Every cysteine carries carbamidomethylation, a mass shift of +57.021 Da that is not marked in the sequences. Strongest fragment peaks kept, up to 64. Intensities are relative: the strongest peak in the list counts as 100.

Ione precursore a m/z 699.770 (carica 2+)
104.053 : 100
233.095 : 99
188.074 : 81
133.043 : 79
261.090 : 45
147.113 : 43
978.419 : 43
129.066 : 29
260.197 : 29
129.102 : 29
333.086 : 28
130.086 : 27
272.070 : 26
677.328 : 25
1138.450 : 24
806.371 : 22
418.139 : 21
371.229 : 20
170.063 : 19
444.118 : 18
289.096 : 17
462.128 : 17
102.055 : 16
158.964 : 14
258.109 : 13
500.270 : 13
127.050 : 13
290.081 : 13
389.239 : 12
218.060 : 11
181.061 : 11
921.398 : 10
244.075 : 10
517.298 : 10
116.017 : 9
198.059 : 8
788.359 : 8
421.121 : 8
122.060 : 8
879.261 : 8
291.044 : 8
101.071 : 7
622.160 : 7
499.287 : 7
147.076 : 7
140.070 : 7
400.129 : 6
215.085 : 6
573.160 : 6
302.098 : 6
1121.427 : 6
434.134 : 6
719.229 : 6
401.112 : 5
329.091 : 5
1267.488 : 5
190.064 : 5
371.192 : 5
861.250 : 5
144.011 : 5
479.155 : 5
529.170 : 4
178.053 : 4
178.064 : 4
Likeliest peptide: MECGDECQELK
Est. probability: 99%
Modifications: only the fixed ones | Monoisotopic mass: 1397.5261 Da | Matched intensity: 73% | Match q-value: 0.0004 | Protein: Odorant-binding protein (Obp1f, P08937) | Position in protein: 58-68 | Observed mass: 1397.525 Da | Peptide ends: one end was not made by the enzyme
Peaks accounted for: imm. Q at 101.071; imm. E at 102.055; imm. M at 104.053; y1-H2O at 129.102; y1-NH3 at 130.086; imm. C(cam) at 133.043; y1 at 147.113; int(CG-CO) at 190.064; int(CG) at 218.060; a2 at 233.095; int(QE) at 258.109; y2 at 260.197; b2 at 261.090; int(EC-H2O) at 272.070; int(CQ) at 289.096; int(EC) at 290.081; int(GDE) at 302.098; int(CGD) at 333.086; int(QEL) at 371.192; y3-H2O at 371.229; y3 at 389.239; int(ECQ-H2O) at 400.129; int(ECQ) at 418.139; b3 at 421.121; int(ECGD) at 462.128; y4-H2O at 499.287; y4-NH3 at 500.270; y4 at 517.298; y5 at 677.328; y6-H2O at 788.359; y6 at 806.371; y7 at 921.398; y8 at 978.419; y9-NH3 at 1121.427; y9 at 1138.450; y10 at 1267.488

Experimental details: Derived from Rattus norvegicus. Experimental condition: method: nanoLC-MS/MS, data-dependent acquisition, label-free. The peptides result from digestion with trypsin.